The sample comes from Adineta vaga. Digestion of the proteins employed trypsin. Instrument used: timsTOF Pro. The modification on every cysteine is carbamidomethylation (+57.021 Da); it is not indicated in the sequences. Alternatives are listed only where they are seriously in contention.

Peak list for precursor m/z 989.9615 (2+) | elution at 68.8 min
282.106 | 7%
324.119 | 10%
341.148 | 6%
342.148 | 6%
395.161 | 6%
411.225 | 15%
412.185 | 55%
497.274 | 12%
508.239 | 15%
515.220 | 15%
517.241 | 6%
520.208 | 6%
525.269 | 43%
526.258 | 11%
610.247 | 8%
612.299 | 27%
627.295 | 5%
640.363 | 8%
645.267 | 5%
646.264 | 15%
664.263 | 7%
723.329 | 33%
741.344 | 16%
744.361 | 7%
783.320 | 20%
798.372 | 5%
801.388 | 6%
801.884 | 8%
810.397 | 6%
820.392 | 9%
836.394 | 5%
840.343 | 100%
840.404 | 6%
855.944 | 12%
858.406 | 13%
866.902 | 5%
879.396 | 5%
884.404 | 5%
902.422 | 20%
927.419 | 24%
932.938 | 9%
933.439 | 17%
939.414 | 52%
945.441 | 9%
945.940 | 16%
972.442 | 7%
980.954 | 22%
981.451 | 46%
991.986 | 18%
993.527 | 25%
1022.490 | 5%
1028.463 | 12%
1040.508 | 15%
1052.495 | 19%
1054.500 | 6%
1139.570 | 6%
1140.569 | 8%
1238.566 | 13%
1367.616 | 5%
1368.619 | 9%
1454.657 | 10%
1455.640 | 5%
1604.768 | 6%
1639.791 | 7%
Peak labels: 939.414 is y8+, 1052.495 is y9+ +I, 1238.566 is y10+ +W, 1367.616 is y11+ +E, 1454.657 is y12+ +S, 884.404 is y15++ +EAL, 932.938 is y16++ +P, 341.148 is b3+ +NPE, 412.185 is b4+ +A, 525.269 is b5+ +L, 612.299 is b6+ +S, 741.344 is b7+ +E, 927.419 is b8+ +W, 1040.508 is b9+ +I, 324.119 is b3-NH3+, 395.161 is b4-NH3+, 508.239 is b5-NH3+, 723.329 is b7-H2O+, 1022.490 is b9-H2O+, 497.274 is a5+, 980.954 is precursor-H2O++, 981.451 is precursor-NH3++, 411.225 is internal PEAL, 933.439 is y16++ isotope
Top candidate: NPEALSEWIIAHM(+15.99)HNNS - likely; or NPEALSEWIIAH(+15.99)MHNNS - long shot; or NPEALSEWIIAHMH(+15.99)NNS - long shot
Positional isomers that this scan does not fully resolve.
Measured neutral mass: 1977.908 Da